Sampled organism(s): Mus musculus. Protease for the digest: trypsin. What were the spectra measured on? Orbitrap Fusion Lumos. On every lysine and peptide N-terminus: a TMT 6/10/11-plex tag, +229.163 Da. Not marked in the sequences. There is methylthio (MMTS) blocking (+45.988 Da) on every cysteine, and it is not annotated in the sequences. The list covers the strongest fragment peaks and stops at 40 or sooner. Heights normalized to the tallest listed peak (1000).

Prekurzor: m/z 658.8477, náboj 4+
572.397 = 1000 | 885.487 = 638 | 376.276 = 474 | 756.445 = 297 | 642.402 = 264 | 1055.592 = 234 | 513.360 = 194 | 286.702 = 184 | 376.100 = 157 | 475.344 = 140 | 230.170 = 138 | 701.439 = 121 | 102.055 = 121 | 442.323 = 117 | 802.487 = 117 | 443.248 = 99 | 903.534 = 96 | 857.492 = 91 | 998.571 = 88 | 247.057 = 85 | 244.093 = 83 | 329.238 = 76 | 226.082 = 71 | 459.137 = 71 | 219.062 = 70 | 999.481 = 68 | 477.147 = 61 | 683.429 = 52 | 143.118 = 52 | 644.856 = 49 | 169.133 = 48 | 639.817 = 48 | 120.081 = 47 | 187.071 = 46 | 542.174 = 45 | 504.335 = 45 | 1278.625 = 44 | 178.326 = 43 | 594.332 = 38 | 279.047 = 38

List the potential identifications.
VLAENEIGIGEPCETTEPVK, 0.99

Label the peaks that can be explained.
376.276 y1, 475.344 y2, 572.397 y3, 286.702 y3++, 701.439 y4, 802.487 y5, 903.534 y6, 1278.625 y9, 639.817 y9++, 329.238 b1, 442.323 b2, 513.360 b3, 642.402 b4, 756.445 b5, 885.487 b6, 998.571 b7, 1055.592 b8, 683.429 y4-H2O, 857.492 a6, 187.071 int GE, 219.062 int PC-CO, 226.082 int EN-H2O, 244.093 int EN, 247.057 int PC, 279.047 int CE, 376.100 int EPC, 477.147 int PCET, 102.055 imm E, 230.170 whole tag

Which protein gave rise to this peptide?
Titin (Ttn, A2ASS6), residues 29228 to 29247.

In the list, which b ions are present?
b1, b2, b3, b4, b5, b6, b7 and b8.

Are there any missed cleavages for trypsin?
No missed sites.